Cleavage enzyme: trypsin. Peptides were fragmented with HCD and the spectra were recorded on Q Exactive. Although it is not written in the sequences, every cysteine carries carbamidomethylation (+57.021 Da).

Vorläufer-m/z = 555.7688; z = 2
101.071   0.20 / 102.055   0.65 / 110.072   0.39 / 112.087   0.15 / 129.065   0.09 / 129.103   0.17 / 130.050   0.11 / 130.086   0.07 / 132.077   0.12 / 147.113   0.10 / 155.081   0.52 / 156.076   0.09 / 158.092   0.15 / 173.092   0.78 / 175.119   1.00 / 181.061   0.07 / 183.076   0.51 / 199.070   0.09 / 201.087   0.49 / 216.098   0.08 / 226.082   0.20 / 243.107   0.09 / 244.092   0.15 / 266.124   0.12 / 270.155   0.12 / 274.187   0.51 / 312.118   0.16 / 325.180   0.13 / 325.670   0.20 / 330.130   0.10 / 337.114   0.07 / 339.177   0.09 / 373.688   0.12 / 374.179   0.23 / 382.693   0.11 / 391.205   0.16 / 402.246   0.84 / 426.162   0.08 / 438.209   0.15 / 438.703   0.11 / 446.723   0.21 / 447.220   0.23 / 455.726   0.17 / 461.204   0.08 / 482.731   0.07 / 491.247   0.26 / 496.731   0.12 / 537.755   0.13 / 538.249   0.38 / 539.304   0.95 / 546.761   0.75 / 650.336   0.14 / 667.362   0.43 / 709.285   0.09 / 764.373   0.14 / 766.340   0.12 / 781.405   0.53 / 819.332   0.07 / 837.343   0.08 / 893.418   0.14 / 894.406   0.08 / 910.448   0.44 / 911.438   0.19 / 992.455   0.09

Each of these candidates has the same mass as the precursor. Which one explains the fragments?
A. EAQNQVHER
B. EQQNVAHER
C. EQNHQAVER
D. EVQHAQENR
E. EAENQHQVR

The answer is E.

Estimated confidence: 0.99
Peak identities:
y1: 175.119
y4: 539.304
y3: 402.246
a2: 173.092
p-H2O^2: 546.761
a1: 102.055
y6: 781.405
y2: 274.187
b2-H2O: 183.076
b2: 201.087
y7: 910.448
y5: 667.362
H immonium: 110.072
y8^2: 491.247
y7-H2O^2+i: 447.220
y7-H2O^2: 446.723
internal EN-H2O: 226.082
Q immonium: 101.071
y5-NH3^2: 325.670
y7^2: 455.726
b3-H2O: 312.118
y6^2: 391.205
internal EN: 244.092
y1-NH3: 158.092
R-NH3 immonium: 112.087
y6-NH3: 764.373
y5-NH3: 650.336
y7-NH3: 893.418
y4^2: 270.155
internal QH: 266.124
y6-NH3^2: 382.693
b3: 330.130
internal NQ: 243.107
b6: 709.285
internal EN-CO: 216.098
b4-H2O: 426.162
b7: 837.343
b7-H2O: 819.332
y8-NH3^2: 482.731